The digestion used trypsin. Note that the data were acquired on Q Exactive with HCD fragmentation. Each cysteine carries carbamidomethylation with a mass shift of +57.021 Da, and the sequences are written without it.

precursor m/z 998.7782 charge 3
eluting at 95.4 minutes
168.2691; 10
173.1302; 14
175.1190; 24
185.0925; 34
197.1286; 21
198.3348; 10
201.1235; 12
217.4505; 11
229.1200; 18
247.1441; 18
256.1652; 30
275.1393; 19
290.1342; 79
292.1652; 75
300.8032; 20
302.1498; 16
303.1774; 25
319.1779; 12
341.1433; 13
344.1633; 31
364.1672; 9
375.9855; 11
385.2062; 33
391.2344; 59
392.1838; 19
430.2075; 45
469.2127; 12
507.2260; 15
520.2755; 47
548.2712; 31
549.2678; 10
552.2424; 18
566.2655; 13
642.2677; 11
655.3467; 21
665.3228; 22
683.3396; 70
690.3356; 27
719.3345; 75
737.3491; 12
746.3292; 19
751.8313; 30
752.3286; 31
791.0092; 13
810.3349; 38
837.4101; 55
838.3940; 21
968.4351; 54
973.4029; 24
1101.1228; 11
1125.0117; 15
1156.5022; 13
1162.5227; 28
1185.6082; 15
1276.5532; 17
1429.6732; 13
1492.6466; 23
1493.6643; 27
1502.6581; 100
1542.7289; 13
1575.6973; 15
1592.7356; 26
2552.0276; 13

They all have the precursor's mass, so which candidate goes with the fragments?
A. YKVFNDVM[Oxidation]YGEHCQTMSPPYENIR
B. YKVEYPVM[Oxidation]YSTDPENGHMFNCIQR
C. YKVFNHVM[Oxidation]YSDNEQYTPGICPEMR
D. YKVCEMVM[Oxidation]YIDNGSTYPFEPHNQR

B

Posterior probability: 99%
Peak annotations:
mz,ion
1502.6581,y12
292.1652,b2
683.3396,b5
391.2344,b3
837.4101,y6
968.4351,y7
520.2755,b4
344.1633,PVM[Oxidation] internal
752.3286,y12²⁺+i
751.8313,y12²⁺
1162.5227,y9
690.3356,y5
303.1774,y2
175.1190,y1
1492.6466,b12
665.3228,b5-H2O
655.3467,a5
197.1286,PV internal
392.1838,VEY internal
275.1393,b2-NH3
229.1200,VE internal
1276.5532,y10
507.2260,YPVM[Oxidation] internal
1156.5022,y19²⁺
341.1433,PEN internal
201.1235,VE-CO internal